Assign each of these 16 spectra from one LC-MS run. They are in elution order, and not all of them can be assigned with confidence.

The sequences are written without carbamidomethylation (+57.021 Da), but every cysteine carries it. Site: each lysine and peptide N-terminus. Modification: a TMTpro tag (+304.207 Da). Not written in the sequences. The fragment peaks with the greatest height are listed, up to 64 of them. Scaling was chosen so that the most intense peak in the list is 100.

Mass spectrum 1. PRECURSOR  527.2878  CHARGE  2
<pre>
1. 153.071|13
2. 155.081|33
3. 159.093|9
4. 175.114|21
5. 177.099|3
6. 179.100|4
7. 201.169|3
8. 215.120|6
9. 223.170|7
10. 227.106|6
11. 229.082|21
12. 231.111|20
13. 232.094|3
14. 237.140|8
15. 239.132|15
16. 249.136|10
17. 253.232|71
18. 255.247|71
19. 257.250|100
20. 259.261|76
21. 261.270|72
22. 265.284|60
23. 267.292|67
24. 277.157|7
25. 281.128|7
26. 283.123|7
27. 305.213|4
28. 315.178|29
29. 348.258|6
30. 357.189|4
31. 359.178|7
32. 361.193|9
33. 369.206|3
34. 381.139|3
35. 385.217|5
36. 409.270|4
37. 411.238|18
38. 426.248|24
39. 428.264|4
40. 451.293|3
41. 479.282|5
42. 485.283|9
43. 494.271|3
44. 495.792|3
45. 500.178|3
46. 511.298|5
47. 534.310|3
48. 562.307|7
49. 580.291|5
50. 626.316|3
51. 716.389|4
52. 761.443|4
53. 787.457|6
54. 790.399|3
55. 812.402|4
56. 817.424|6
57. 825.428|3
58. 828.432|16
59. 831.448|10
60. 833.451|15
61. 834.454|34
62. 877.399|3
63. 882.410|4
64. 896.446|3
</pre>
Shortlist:
  SSM(+15.99)PGVR 0.90
Chemical formula: C37[13C]7H77N11[15N]2O14S
Annotated peaks:
  305.213 whole tag
  411.238 y4-NH3
  428.264 y4
  479.282 b2
  511.298 y5-CH4SO
  626.316 b3
  716.389 b5-CH4SO

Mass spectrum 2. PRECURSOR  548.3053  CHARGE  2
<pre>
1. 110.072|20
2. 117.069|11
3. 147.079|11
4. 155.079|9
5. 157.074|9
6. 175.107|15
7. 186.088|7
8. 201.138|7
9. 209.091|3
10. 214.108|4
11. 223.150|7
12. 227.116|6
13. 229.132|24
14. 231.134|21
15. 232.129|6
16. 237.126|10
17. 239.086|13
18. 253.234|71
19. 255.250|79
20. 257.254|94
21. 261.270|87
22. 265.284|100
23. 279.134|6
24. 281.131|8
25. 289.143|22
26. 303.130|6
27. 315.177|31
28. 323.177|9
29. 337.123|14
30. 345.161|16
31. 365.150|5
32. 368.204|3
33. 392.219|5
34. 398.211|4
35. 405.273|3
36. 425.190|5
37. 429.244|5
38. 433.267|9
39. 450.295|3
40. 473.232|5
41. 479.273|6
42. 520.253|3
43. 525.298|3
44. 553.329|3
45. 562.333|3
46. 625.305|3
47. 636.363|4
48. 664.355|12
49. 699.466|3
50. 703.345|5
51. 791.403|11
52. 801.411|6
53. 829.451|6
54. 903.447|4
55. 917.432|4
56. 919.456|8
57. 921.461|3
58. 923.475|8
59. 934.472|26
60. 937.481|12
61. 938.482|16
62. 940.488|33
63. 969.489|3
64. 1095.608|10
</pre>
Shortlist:
  SSGQLSGR 0.85
  other 0.15
Chemical formula: C38[13C]7H79N13[15N]2O16
Annotated peaks:
  479.273 b2
  636.363 a4
  664.355 b4
  1095.608 p

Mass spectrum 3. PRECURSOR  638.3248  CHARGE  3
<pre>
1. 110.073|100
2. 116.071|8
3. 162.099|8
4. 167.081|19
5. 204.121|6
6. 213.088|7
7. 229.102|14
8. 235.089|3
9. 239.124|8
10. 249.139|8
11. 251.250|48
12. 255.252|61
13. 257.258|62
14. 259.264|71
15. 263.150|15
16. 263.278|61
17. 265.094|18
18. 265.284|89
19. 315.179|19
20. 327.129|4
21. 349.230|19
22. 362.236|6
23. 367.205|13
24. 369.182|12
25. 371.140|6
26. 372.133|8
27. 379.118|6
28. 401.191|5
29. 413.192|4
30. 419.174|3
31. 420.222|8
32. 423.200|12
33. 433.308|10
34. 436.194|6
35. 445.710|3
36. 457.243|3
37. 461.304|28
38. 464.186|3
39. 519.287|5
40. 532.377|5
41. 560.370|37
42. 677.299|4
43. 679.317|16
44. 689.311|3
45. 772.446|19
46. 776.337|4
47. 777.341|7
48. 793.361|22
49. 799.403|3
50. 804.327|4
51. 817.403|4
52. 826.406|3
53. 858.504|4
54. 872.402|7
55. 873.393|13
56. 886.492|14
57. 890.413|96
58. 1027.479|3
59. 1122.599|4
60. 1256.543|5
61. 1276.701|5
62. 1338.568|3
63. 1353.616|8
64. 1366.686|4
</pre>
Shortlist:
  GVVPDNHPNCVSSAR 0.99
Chemical formula: C73[13C]7H130N24[15N]2O26S
Annotated peaks:
  110.073 Imm-H
  315.179 y3-H2O
  327.129 internal PDN
  362.236 b1
  372.133 internal PNC
  420.222 y4
  433.308 a2
  445.710 y8++
  461.304 b2
  464.186 internal PDNH
  519.287 y5
  532.377 a3
  560.370 b3
  677.299 y12++
  679.317 y6
  772.446 b5
  776.337 y7-NH3
  793.361 y7
  858.504 a6
  872.402 y8-H2O
  873.393 y8-NH3
  886.492 b6
  890.413 y8
  1027.479 y9
  1256.543 y11

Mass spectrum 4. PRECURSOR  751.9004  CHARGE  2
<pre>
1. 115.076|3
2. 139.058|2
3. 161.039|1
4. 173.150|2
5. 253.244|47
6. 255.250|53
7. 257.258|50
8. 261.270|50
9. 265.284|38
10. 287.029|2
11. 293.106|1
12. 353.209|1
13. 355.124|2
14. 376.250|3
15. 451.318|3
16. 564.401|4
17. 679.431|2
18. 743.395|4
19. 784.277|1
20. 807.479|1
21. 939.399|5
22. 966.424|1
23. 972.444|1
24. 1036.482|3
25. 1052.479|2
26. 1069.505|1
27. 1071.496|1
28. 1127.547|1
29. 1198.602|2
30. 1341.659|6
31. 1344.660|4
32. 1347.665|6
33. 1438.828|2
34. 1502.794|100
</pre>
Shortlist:
  ACCQDIK 0.90
Chemical formula: C50[13C]14H109N13[15N]4O19S2
Annotated peaks:
  376.250 b1
  451.318 y1
  564.401 y2
  679.431 y3
  807.479 y4
  939.399 b5
  1052.479 b6
  1127.547 y6
  1502.794 p

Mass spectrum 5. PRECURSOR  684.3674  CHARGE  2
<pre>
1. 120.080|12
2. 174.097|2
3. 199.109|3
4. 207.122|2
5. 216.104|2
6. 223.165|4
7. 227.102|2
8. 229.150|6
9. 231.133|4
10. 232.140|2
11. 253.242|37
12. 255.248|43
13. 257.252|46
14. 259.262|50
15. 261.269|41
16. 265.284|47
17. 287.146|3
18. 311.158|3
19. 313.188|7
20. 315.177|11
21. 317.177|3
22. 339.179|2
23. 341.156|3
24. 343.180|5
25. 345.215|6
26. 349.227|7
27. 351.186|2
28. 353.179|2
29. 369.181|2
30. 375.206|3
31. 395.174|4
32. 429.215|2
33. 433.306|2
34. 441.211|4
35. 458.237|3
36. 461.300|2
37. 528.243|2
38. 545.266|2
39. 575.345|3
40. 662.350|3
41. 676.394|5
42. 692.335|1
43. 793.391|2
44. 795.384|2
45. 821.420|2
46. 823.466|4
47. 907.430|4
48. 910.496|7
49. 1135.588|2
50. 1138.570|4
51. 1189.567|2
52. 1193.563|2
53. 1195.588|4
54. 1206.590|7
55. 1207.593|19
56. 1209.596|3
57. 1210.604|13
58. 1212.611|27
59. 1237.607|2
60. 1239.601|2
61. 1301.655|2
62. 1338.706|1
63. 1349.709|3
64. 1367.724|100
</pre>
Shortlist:
  GVNTFSPEGR 0.90
Chemical formula: C53[13C]7H95N15[15N]2O19
Annotated peaks:
  120.080 Imm-F
  232.140 y2
  433.306 a2
  441.211 y4-NH3
  458.237 y4
  461.300 b2
  528.243 y5-NH3
  545.266 y5
  575.345 b3
  676.394 b4
  692.335 y6
  793.391 y7
  823.466 b5
  907.430 y8
  910.496 b6
  1367.724 p

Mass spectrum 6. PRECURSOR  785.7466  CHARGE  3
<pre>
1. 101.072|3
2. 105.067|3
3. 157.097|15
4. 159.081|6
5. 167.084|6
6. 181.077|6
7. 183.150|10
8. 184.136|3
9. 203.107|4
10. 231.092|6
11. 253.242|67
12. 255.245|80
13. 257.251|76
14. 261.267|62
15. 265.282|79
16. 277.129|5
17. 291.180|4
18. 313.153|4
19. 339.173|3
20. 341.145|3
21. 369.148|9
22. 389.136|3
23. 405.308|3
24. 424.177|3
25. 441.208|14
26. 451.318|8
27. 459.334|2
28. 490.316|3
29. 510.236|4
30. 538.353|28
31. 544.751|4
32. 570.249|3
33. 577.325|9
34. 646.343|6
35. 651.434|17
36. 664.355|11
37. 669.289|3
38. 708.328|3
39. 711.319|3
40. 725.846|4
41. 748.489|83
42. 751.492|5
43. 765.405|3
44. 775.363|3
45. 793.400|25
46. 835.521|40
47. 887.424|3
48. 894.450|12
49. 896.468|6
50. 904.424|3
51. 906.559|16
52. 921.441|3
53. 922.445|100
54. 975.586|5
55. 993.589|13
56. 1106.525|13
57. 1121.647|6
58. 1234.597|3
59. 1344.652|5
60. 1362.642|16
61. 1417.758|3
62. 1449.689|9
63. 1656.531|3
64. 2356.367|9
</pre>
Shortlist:
  ANSSEEPSQQSASPLSK 0.99
Chemical formula: C86[13C]14H165N23[15N]4O37
Annotated peaks:
  101.072 Imm-Q
  313.153 internal PSQ
  441.208 internal PSQQ
  451.318 y1
  538.353 y2
  577.325 b3
  646.343 b4-H2O
  651.434 y3
  664.355 b4
  748.489 y4
  765.405 a5
  793.400 b5
  835.521 y5
  894.450 a6
  904.424 b6-H2O
  906.559 y6
  922.445 b6
  975.586 y7-H2O
  993.589 y7
  1106.525 b8
  1121.647 y8
  1234.597 b9
  1362.642 b10
  1449.689 b11

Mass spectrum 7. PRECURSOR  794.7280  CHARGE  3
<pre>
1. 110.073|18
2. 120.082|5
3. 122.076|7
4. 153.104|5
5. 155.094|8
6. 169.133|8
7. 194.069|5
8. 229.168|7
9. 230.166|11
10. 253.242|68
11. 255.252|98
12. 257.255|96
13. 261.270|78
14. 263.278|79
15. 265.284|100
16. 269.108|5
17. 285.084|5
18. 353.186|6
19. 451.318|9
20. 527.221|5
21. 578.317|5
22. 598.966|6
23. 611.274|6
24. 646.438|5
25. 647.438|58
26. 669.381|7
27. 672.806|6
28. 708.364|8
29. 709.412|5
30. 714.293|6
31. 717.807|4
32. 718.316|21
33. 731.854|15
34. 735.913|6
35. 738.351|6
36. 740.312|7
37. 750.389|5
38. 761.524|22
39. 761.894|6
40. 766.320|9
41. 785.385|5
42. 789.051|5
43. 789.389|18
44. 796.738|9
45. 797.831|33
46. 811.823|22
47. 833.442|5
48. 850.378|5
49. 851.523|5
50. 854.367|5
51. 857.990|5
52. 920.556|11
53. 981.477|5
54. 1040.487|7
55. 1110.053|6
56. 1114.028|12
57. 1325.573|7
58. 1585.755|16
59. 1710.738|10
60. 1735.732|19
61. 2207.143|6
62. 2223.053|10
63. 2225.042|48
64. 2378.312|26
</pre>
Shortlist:
  DSTVCNNDDHCLPVK 0.90
Chemical formula: C86[13C]14H162N24[15N]4O34S2
Annotated peaks:
  110.073 Imm-H
  451.318 y1
  578.317 y7-NH3++
  647.438 y3
  789.051 p-NH3+++
  811.823 b11++
  920.556 y5
  981.477 b6
  1325.573 b9
  1735.732 b12

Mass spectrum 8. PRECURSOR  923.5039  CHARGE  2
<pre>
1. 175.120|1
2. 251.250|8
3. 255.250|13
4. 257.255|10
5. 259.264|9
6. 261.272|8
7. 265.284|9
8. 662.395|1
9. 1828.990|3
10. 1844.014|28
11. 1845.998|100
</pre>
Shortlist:
  AASQGSESPLLPTQR 0.60
  other 0.40
Annotated peaks:
  175.120 y1
  1845.998 p

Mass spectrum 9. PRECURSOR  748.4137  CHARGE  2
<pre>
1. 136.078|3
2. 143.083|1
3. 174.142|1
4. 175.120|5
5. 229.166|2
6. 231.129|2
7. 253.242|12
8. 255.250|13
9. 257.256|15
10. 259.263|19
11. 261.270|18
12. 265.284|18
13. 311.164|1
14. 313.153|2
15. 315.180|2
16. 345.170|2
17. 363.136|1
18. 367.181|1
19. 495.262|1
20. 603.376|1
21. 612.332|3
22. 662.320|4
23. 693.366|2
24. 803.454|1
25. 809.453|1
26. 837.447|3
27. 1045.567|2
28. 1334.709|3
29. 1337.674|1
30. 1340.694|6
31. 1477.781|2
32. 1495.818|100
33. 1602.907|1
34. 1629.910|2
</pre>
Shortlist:
  NLAAENQYLR 0.90
Chemical formula: C59[13C]7H107N17[15N]2O20
Annotated peaks:
  136.078 Imm-Y
  175.120 y1
  603.376 b3
  693.366 y5
  803.454 b5
  1045.567 b7
  1495.818 p

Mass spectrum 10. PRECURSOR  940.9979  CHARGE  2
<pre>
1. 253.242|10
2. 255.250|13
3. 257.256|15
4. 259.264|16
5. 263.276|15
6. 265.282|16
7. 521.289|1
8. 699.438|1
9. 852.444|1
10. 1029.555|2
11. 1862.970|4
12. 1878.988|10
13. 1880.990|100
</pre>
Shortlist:
  DTPAYSQDTFK 0.90
Chemical formula: C72[13C]14H131N15[15N]4O27
Annotated peaks:
  521.289 b2
  699.438 y3
  852.444 b5
  1029.555 y6
  1880.990 p

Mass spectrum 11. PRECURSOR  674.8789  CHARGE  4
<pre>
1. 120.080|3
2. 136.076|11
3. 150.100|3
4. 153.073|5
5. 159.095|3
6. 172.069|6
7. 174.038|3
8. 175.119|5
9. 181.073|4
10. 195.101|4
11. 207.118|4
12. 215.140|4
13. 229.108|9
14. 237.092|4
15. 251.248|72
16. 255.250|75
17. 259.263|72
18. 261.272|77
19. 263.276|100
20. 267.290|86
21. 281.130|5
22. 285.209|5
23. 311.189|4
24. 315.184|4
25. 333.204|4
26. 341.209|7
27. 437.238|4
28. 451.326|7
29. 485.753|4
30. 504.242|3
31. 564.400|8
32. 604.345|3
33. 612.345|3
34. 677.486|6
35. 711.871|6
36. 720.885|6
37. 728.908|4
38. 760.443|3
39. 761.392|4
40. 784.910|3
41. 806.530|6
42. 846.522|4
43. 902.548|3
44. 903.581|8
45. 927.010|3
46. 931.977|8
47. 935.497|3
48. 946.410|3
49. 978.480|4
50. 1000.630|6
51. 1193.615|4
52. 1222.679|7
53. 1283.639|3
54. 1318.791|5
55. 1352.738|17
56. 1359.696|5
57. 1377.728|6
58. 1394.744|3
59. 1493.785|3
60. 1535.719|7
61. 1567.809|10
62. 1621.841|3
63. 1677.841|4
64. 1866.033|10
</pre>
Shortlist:
  KNQDEESQEPPELLK 0.90
Chemical formula: C99[13C]21H197N23[15N]6O39
Annotated peaks:
  451.326 y1
  564.400 y2
  612.345 b5++
  677.486 y3
  711.871 b7-NH3++
  728.908 y10-NH3++
  806.530 y4
  903.581 y5
  1000.630 y6
  1352.738 b6
  1567.809 b8

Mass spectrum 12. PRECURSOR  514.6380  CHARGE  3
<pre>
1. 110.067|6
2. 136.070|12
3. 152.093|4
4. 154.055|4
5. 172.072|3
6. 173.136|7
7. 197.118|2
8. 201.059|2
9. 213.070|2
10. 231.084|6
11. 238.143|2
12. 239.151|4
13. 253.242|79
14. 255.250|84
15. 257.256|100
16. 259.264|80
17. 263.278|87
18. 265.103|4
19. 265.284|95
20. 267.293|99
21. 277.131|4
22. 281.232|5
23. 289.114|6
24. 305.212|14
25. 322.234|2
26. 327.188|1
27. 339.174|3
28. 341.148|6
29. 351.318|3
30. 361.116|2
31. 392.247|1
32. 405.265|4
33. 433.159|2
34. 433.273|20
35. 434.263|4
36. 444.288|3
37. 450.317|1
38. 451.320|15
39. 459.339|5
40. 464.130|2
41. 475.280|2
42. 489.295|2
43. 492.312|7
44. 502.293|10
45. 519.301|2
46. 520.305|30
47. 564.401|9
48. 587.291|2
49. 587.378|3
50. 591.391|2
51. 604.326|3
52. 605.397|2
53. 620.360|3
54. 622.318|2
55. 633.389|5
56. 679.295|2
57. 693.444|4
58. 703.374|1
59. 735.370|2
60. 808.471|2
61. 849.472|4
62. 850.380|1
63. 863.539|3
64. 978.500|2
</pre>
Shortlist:
  QSITDELK 0.90
Chemical formula: C55[13C]14H118N12[15N]4O22
Annotated peaks:
  305.212 whole tag
  433.273 b1
  451.320 y1
  492.312 a2
  502.293 b2-H2O
  520.305 b2
  564.401 y2
  605.397 a3
  633.389 b3
  693.444 y3
  808.471 y4
  849.472 b5
  978.500 b6

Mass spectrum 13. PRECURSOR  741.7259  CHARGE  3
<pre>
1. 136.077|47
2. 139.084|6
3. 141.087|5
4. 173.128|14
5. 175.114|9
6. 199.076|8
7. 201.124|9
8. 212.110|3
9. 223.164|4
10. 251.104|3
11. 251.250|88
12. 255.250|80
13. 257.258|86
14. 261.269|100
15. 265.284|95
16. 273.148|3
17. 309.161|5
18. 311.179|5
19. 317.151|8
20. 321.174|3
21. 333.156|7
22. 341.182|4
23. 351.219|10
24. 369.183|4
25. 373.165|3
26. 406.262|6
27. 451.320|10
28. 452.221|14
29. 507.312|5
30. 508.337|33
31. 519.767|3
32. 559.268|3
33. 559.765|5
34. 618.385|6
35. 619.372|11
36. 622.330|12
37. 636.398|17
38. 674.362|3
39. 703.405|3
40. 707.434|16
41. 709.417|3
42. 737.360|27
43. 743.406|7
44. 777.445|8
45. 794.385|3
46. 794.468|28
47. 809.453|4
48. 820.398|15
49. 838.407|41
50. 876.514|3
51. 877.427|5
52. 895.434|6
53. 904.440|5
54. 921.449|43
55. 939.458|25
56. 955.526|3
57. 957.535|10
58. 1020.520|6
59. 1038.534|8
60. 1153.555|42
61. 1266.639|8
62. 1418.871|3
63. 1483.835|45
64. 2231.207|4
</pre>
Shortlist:
  TTDDTTVDIYSAQGK 0.99
Chemical formula: C83[13C]14H157N19[15N]4O35
Annotated peaks:
  136.077 Imm-Y
  406.262 b1
  451.320 y1
  507.312 b2
  508.337 y2
  618.385 y3-H2O
  619.372 y3-NH3
  622.330 b3
  636.398 y3
  707.434 y4
  737.360 b4
  777.445 y5-NH3
  794.468 y5
  820.398 b5-H2O
  838.407 b5
  921.449 b6-H2O
  939.458 b6
  957.535 y6
  1020.520 b7-H2O
  1038.534 b7
  1153.555 b8
  1266.639 b9

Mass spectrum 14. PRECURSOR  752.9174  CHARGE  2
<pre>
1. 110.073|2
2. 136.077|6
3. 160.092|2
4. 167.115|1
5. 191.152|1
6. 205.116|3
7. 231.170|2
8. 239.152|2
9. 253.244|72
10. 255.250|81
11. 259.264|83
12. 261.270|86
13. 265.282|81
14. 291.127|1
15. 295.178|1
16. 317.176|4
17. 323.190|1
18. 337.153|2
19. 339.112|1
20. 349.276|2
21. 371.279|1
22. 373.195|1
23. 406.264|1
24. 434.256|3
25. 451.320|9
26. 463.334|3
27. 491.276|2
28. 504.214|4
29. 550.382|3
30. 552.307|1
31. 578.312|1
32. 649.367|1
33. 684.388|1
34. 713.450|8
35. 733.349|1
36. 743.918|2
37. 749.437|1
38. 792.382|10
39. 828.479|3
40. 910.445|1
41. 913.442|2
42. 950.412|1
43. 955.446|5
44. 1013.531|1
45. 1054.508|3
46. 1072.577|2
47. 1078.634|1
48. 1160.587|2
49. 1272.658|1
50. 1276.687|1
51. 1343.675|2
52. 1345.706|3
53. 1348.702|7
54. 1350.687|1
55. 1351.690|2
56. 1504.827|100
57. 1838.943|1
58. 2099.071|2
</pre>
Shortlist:
  EGWDYVK 0.90
Chemical formula: C58[13C]14H107N11[15N]4O19
Annotated peaks:
  136.077 Imm-Y
  406.264 a1
  434.256 b1
  451.320 y1
  491.276 b2
  550.382 y2
  649.367 a3
  713.450 y3
  743.918 p-H2O++
  792.382 b4
  828.479 y4
  955.446 b5
  1054.508 b6
  1504.827 p

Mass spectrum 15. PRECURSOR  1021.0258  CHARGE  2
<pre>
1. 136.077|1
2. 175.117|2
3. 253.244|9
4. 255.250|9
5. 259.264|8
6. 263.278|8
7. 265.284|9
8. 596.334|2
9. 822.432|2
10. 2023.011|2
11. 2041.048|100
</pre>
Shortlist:
  YQPEQPNLVYQMAR 0.60
  other 0.40
Annotated peaks:
  136.077 Imm-Y
  175.117 y1
  596.334 b2
  822.432 b4
  2041.048 p

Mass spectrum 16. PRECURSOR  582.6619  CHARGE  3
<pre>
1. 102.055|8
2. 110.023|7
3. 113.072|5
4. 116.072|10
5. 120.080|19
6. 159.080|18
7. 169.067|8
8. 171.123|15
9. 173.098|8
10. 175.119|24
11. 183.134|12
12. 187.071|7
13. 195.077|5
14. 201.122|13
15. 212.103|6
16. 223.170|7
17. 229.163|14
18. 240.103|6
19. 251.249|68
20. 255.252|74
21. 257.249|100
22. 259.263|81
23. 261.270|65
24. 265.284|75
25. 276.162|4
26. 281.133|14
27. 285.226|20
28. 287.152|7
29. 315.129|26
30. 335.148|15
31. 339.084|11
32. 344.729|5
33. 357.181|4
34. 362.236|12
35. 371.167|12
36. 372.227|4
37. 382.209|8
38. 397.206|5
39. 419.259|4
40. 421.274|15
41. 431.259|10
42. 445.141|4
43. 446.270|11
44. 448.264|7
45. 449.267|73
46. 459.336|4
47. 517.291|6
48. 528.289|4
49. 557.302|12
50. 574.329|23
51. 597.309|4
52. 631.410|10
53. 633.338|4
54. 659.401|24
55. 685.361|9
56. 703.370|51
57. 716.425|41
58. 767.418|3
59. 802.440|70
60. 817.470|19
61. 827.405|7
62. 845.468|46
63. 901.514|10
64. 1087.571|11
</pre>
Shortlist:
  GSPLGEVVEQGITR 0.99
Chemical formula: C69[13C]7H129N19[15N]2O25
Annotated peaks:
  102.055 Imm-E
  175.119 y1
  276.162 y2
  315.129 internal EQG
  362.236 b1
  372.227 y3-NH3
  397.206 internal PLGE
  421.274 a2
  431.259 b2-H2O
  446.270 y4
  449.267 b2
  557.302 y5-NH3
  574.329 y5
  631.410 a4
  659.401 b4
  685.361 y6-H2O
  703.370 y6
  716.425 b5
  802.440 y7
  817.470 a6
  845.468 b6
  901.514 y8
  1087.571 y10

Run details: The material is from Cricetulus griseus. Sample conditions: run type: fraction series; strain: CHO-K1 GS; material: cells; extract: tryptic peptides, high pH reversed-phase fraction; fraction: fraction 2. Protease used: trypsin. Instrument: timsTOF Pro.